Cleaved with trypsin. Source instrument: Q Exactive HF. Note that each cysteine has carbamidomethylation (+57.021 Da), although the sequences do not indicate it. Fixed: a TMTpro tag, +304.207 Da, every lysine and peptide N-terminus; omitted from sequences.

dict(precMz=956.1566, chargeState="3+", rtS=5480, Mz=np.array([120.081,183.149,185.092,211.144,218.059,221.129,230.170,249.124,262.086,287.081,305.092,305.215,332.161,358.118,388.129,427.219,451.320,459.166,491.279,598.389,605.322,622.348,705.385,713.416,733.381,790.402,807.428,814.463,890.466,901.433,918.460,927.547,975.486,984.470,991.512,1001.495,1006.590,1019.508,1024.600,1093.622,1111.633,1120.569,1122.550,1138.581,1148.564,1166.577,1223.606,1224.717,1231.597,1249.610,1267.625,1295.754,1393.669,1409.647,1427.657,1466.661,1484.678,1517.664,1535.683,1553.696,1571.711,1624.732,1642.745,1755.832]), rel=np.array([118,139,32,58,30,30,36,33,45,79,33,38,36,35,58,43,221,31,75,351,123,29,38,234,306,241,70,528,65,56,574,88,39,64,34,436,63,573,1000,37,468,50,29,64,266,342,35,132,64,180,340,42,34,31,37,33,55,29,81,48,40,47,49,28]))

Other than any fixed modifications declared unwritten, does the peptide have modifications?
No, none to report.

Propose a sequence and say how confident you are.
GENQGQTFTCGSALSPITDFK (confidence 99%)

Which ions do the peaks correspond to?
y(6) 1024.600; b(6) 918.460; b(7) 1019.508; y(4) 814.463; y(7) 1111.633; b(7)-H2O 1001.495; y(2) 598.389; b(8) 1166.577; b(9) 1267.625; b(4) 733.381; b(8)-H2O 1148.564; b(5) 790.402; y(3) 713.416; y(1) 451.320; b(9)-H2O 1249.610; int. PI-CO 183.149; y(8) 1224.717; b(3) 605.322; immonium F 120.081; y(5) 927.547; int. CGS-H2O 287.081; b(2) 491.279; a(6) 890.466; a(8) 1138.581; y(6)-H2O 1006.590; int. PI 211.144; b(6)-NH3 901.433; b(11) 1484.678; b(13) 1642.745; b(12)-H2O 1553.696; b(13)-H2O 1624.732; int. TC 262.086; int. PITD 427.219; y(9) 1295.754; b(12) 1571.711; cleaved tag 305.215; a(4) 705.385; y(7)-H2O 1093.622; b(10) 1427.657; a(7) 991.512; int. TF 249.124; int. CGS 305.092; b(11)-H2O 1466.661; int. SP 185.092; b(10)-H2O 1409.647; int. CG 218.059; int. TF-CO 221.129; b(14) 1755.832